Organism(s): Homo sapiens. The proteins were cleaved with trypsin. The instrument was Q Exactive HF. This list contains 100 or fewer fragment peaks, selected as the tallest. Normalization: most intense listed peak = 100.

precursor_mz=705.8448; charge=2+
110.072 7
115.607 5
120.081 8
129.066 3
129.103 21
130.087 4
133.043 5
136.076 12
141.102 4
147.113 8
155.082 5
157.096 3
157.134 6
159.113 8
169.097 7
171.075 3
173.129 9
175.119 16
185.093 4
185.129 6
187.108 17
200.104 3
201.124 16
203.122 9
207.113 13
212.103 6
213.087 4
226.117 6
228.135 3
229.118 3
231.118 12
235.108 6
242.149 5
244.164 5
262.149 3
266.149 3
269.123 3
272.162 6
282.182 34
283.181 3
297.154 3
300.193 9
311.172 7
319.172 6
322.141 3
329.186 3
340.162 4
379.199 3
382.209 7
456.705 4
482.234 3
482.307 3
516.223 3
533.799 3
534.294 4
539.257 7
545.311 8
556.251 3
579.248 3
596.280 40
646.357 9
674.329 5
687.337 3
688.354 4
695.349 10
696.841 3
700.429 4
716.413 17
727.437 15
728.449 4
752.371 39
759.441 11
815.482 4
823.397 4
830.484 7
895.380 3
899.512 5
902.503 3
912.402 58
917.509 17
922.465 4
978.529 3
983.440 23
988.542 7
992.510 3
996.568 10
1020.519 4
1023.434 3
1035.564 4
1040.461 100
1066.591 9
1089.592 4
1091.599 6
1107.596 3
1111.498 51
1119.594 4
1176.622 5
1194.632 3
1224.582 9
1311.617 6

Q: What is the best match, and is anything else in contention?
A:
- VSLAGAC(cam)GVGGYGSR (firm)

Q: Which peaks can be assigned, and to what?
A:
129.066 internal AG
129.103 internal GV-CO
133.043 immonium C(cam)
136.076 immonium Y
157.096 internal GV
157.134 internal LA-CO
159.113 a2
169.097 b2-H2O
173.129 internal SL-CO
175.119 y1
185.129 internal LA
187.108 b2
200.104 internal AGA
201.124 internal SL
242.149 internal LAG
262.149 y2
272.162 internal SLA
282.182 b3-H2O
300.193 b3
319.172 y3
456.705 y9^2+
482.234 y4
539.257 y5
556.251 y12^2+
579.248 y6-NH3
596.280 y6
695.349 y7
696.841 prec-H2O^2+
752.371 y8
895.380 y9-NH3
912.402 y9
983.440 y10
1023.434 y11-NH3
1040.461 y11
1111.498 y12
1224.582 y13
1311.617 y14

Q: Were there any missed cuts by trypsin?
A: Missed sites: 0.